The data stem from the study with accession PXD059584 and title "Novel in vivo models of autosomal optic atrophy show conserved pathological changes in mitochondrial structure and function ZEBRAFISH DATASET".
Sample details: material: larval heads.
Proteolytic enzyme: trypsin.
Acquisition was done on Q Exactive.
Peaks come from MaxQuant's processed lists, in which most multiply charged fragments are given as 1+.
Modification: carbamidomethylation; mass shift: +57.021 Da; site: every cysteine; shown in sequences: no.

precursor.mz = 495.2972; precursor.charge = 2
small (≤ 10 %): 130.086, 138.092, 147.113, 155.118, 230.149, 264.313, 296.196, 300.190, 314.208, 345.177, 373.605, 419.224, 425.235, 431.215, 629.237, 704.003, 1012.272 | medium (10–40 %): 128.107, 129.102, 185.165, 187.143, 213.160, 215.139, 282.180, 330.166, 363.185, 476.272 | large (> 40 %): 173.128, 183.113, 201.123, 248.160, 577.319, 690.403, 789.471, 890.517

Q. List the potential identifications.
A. VTVITLDTK
Confidence: 99%

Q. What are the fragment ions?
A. 147.113 y1, 248.160 y2, 363.185 y3, 476.272 y4, 577.319 y5, 690.403 y6, 789.471 y7, 890.517 y8, 201.123 b2, 300.190 b3, 129.102 y1-18, 130.086 y1-17, 230.149 y2-18, 345.177 y3-18, 183.113 b2-18, 282.180 b3-18, 173.128 a2, 185.165 int VI-28, 187.143 int IT-28, 213.160 int VI, 215.139 int IT, 296.196 int TVI-18, 314.208 int TVI, 330.166 int TLD, 431.215 int TLDT

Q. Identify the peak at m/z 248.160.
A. What appears at m/z 248.160 is y2, namely the last 2 residues (TK), charge 1+.

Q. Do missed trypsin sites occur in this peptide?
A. None were missed.

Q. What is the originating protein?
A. Myosin heavy chain, fast skeletal muscle (myhz1.3, B8A569), residues 60 to 68 (not unique: other genes encoding it, 4).

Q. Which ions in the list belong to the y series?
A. y1, y2, y3, y4, y5, y6, y7 and y8.